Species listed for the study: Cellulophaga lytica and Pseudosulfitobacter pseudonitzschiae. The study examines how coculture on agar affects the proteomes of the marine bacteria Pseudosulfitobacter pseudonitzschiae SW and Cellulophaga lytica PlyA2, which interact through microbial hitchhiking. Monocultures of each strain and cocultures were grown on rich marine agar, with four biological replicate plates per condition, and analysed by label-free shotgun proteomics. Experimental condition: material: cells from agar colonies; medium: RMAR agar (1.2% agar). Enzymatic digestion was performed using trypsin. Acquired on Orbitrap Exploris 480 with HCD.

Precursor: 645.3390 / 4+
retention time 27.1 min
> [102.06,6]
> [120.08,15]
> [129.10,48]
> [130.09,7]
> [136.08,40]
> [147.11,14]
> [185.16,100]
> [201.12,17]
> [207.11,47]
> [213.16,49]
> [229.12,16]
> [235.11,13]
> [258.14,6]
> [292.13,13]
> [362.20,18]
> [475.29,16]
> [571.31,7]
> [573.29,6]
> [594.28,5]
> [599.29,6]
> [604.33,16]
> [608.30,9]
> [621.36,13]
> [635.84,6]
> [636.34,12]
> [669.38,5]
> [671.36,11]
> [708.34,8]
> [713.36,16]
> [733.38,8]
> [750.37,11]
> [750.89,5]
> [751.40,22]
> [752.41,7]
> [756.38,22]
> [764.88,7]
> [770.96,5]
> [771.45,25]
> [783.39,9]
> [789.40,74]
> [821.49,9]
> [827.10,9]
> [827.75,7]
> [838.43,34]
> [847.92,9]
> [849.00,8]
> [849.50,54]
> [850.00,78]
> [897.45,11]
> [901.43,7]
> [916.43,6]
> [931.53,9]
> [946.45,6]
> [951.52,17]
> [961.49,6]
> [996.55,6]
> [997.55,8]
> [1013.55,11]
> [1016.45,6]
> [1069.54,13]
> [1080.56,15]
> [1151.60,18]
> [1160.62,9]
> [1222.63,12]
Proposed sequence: VIVESEKVNDDKAAELSFEISQK, secure
Mods: none
Calculated monoisotopic mass: 2577.3174 Da
Backbone bonds with an ion: 18 of 22
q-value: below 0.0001
Source protein: Ribonuclease Y (rny, F0RFB2)
Assigned peaks: [(102.06, "immonium E"), (120.08, "immonium F"), (129.10, "y1-H2O"), (130.09, "y1-NH3"), (147.11, "y1"), (185.16, "a2"), (201.12, "internal LS"), (207.11, "internal SF-CO"), (213.16, "b2"), (229.12, "internal VE"), (235.11, "internal SF"), (258.14, "y2-NH3"), (362.20, "y3"), (475.29, "y4"), (604.33, "y5"), (713.36, "y19+++"), (733.38, "y13++"), (751.40, "y6"), (756.38, "y20+++"), (789.40, "y21+++"), (827.10, "y22+++"), (838.43, "y7"), (847.92, "y15++"), (897.45, "y16++"), (951.52, "y8"), (961.49, "y17++"), (1069.54, "y19++"), (1080.56, "y9"), (1151.60, "y10"), (1222.63, "y11")]